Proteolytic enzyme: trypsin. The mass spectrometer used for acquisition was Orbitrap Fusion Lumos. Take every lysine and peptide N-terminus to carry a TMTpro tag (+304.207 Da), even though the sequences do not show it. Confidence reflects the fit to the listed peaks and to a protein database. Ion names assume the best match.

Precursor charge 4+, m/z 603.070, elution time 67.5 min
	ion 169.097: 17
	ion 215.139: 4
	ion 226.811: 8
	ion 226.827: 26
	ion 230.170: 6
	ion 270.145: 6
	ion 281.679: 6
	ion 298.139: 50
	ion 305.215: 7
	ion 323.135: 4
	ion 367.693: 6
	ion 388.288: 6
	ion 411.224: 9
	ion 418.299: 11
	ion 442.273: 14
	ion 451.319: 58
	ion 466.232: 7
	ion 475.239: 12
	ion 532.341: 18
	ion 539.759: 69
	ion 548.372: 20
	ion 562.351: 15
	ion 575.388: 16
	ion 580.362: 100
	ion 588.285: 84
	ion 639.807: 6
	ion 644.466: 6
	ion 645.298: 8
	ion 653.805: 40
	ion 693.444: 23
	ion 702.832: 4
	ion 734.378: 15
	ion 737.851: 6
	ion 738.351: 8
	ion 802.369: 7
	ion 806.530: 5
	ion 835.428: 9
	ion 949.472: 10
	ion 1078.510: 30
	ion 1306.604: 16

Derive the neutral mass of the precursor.
Neutral mass = 4 × (m/z − 1.00728) = 2408.251 Da.

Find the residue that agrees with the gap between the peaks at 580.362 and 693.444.
It works out to 113.082, which fits leucine or isoleucine (L/I) (residue mass 113.084).

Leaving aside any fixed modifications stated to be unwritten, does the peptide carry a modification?
Negative.

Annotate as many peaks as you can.
y1 +K 451.319
y2 +E 580.362
y3 +I 693.444
y4 +L 806.530
b1 +H 442.273
b3 +YE 734.378
b3 2+ 367.693
b4 +T 835.428
b5 +N 949.472
b5 2+ 475.239
b6 +E 1078.510
b6 2+ 539.759
b7 2+ +P 588.285
b8 +M 1306.604
b8 2+ 653.805
b10 2+ +PA 737.851
b11 2+ +E 802.369
y2-H2O 562.351
y2-H2O 2+ 281.679
b5-H2O 2+ 466.232
b8-NH3 2+ 645.298
int. PA 169.097
int. PAE 298.139
int. PAEL 411.224
intact tag 305.215
b10 2+ isotope 738.351

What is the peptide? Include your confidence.
HYETNEPMPAELIEK [secure]

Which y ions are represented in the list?
y1, y2, y3 and y4.

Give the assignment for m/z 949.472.
You are looking at b5 at m/z 949.472, which corresponds to the first 5 residues (HYETN), charge 1+.

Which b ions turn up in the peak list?
b1, b3, b4, b5, b6, b7, b8, b10 and b11.